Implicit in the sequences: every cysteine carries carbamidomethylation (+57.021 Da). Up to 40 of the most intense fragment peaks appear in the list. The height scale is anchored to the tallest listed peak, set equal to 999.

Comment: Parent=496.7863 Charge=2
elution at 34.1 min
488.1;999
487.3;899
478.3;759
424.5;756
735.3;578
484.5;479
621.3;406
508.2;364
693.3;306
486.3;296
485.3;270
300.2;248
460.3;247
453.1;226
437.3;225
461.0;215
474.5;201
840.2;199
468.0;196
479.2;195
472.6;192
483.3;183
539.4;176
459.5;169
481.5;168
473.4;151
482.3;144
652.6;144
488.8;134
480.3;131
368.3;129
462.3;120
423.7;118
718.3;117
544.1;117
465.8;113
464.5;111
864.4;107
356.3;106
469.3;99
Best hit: SGLNIAHFK[Label:13C(6)]
Conf.: very high
Modifications: a heavy SILAC label on K9 | Chemical formula: C39[13C]6H71N13O12 | Calculated monoisotopic mass: 991.5546 Da | Explained intensity: 38% | Backbone bonds with an ion: 6 of 8 | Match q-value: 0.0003 | Taxon: Mus musculus | Observed mass: 991.558 Da | Stretches of unproven order: S1-G2, F8-K9
Annotated peaks:
488.1  precursor-H2O 2+
424.5  y7 2+
735.3  y6
621.3  y5
508.2  y4
693.3  b7
300.2  y2
437.3  y3
368.3  y6 2+
718.3  y6-NH3

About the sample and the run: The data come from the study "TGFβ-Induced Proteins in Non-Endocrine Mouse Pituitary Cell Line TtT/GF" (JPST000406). The material is from Mus musculus. Conditions of this sample: strain: TtT/GF; material: cultured cells; silac mix: vehicle (light) and SB431542 TGFβ receptor I inhibitor (heavy); fraction: fraction 22. Digestion protease: trypsin. Analysis was carried out on LTQ Orbitrap. Fragments were measured at unit resolution, so match them within 0.5 m/z.